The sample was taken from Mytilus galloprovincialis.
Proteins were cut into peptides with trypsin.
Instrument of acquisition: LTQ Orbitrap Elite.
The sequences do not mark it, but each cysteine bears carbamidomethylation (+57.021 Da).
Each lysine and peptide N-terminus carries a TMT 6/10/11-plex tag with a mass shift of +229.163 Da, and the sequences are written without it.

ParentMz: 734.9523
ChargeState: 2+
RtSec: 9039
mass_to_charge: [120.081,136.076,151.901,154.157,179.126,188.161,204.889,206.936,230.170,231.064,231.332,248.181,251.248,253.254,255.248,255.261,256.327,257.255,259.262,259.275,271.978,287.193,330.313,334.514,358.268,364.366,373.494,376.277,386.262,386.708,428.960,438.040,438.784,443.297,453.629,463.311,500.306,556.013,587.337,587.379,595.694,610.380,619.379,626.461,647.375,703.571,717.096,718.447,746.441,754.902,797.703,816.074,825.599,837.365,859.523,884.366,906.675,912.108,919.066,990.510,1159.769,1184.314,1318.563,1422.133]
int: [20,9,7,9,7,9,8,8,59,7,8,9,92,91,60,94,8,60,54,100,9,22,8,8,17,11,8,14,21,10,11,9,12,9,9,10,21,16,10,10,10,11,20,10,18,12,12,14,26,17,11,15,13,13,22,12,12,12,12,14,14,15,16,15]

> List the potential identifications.
GVNFVLFSK, 99%

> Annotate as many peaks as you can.
F immonium 120.08, cleaved tag 230.17, b(1) 287.19, a(2) 358.27, y(1) 376.28, b(2) 386.26, y(2) 463.31, b(3) 500.31, y(3) 610.38, a(4) 619.38, b(4) 647.38, a(5) 718.45, b(5) 746.44, b(6) 859.52

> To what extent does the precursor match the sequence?
Expected m/z 734.9500; deviation +3.1 ppm.